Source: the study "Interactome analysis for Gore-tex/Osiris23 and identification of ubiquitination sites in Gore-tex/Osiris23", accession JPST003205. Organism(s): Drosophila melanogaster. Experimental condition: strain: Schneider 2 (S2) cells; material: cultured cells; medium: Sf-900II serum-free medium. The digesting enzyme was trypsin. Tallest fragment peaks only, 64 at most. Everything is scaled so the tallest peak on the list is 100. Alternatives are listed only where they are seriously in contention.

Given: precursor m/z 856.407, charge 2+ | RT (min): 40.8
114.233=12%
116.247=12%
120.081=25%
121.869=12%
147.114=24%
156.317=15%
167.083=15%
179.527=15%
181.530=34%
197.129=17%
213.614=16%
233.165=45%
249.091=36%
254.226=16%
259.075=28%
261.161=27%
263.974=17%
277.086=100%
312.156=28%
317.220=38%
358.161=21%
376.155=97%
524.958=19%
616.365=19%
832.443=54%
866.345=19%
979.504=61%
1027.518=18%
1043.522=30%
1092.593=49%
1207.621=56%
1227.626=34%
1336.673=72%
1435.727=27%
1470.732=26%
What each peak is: [(147.114, "y1"), (317.220, "y3"), (616.365, "y6"), (832.443, "y8"), (979.504, "y9"), (1092.593, "y10"), (1207.621, "y11"), (1336.673, "y12"), (1435.727, "y13"), (277.086, "b2"), (376.155, "b3"), (259.075, "b2-H2O"), (312.156, "b3-CH4SO"), (249.091, "a2"), (233.165, "int. LF-CO"), (261.161, "int. LF"), (358.161, "int. EVE"), (120.081, "immonium F")]
First choice: M[+15.9949]EVEDLFTDLADGIK (almost certain, 99%)
Chemical formula: C74H118N16O28S; Backbone bonds with an ion: 9 of 14; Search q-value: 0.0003; Residues whose order the peaks leave open: M1-E2, T8-D9, L10-D12, G13-I14